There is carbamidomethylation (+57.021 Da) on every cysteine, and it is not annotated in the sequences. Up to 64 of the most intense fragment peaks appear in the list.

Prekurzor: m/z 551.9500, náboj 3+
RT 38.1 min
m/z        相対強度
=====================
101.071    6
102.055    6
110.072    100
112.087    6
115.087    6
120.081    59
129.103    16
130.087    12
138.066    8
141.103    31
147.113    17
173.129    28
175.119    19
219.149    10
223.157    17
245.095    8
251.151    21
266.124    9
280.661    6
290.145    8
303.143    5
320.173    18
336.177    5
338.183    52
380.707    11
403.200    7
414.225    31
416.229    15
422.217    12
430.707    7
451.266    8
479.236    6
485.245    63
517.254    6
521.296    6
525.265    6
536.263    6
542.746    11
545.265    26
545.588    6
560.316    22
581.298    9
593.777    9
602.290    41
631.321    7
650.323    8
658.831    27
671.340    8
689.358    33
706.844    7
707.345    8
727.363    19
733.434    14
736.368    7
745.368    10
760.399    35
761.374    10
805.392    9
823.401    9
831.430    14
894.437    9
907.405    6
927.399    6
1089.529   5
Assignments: {"y1 +K": 147.113, "y4 +QRE": 560.316, "y4++": 280.661, "y5 +E": 689.358, "y6 +A": 760.399, "y6++": 380.707, "y7 +A": 831.430, "y11": 1089.529, "y11++": 545.265, "y12++ +N": 602.290, "y13++ +I": 658.831, "y14++ +H": 727.363, "y14+++": 485.245, "b3 +SLH": 338.183, "b4 +I": 451.266, "b8": 736.368, "b9 +S": 823.401, "b10 +A": 894.437, "y1-H2O": 129.103, "y1-NH3": 130.087, "y5-H2O": 671.340, "y5-H2O++": 336.177, "y9-H2O++": 479.236, "y11-H2O++": 536.263, "y12-NH3++": 593.777, "y13-NH3++": 650.323, "b3-H2O": 320.173, "b9-H2O": 805.392, "b9-H2O++": 403.200, "b15-H2O++": 745.368, "a2": 173.129, "int LH-CO": 223.157, "int LH": 251.151, "int HING": 422.217, "imm. Q": 101.071, "imm. E": 102.055, "imm. H": 110.072, "imm. R-NH3": 112.087}
Possible peptides:
* SLHINGGGSAAEQREK | 99%
Modified residues: none; Monoisotopic mass: 1652.8230 Da; Share of listed intensity explained: 69%; Source protein: Serine/threonine-protein kinase 10 (STK10, O94804); Measured neutral mass: 1652.828 Da; Residues whose order the peaks leave open: S1-L2, Q13-E15

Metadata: The sample material stems from Homo sapiens. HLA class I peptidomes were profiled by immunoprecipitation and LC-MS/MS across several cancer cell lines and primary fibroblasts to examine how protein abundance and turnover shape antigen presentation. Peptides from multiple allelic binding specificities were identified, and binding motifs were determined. Conditions of this sample: material: cells; extract: HLA class I bound peptides (immunoprecipitation); fraction: SCX fraction 3. Fragmentation method: HCD.